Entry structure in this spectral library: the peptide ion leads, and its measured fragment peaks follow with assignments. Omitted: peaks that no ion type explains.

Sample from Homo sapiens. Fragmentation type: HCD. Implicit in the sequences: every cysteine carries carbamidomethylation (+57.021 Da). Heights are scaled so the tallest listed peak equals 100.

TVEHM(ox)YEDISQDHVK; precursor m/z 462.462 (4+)
* [110.072, 10] H immonium
* [129.102, 7] y1-H2O
* [130.086, 4] y1-NH3
* [136.076, 6] Y immonium
* [147.113, 7] y1
* [173.128, 100] a2
* [183.113, 3] b2-H2O
* [201.123, 30] b2
* [229.119, 3] internal VE
* [237.135, 4] internal HV
* [245.076, 3] internal ED
* [246.181, 7] y2
* [249.098, 10] internal EH-H2O
* [253.093, 4] internal DH
* [267.109, 10] internal EH
* [305.153, 4] y5-NH3^2
* [352.161, 4] internal DHV
* [357.182, 14] y6^2
* [366.178, 3] internal VEH
* [383.239, 12] y3
* [396.134, 9] internal EHM(ox)-H2O
* [413.725, 7] y7^2
* [414.144, 6] internal EHM(ox)
* [467.224, 3] b4
* [468.182, 8] internal SQDH
* [471.239, 4] y8^2
* [498.267, 16] y4
* [555.178, 5] internal M(ox)YED
* [577.206, 5] internal EHM(ox)Y
* [608.316, 5] y5-H2O
* [609.301, 9] y5-NH3
* [626.325, 19] y5
* [695.343, 4] y6-H2O
* [696.334, 7] y6-NH3
* [713.357, 73] y6
* [826.445, 7] y7
* [941.472, 7] y8
* [1021.392, 4] b8
How sure: secure, 99%